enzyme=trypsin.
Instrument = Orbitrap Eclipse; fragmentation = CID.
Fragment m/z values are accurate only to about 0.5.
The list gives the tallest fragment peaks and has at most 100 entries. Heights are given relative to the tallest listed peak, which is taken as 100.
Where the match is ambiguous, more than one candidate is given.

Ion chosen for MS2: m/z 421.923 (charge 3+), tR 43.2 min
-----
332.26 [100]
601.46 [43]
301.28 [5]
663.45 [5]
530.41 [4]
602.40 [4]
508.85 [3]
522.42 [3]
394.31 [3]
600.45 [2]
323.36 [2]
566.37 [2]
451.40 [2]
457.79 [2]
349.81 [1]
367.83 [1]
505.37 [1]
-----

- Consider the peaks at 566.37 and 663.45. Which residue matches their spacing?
  gap=97.08; residue=proline (P); residue mass=97.05

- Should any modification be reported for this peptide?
  Yes; a TMTpro tag on the N-terminus and a TMTpro tag on K7.

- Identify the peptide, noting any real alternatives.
  1) [+304.2071]-PAGAPDK[+304.2071] (confidence 99%)

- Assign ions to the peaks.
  {"b4++": 301.28, "y3++": 332.26, "y1": 451.40, "b3": 530.41, "y2": 566.37, "b4": 601.46, "b4 isotope": 602.40, "y3": 663.45}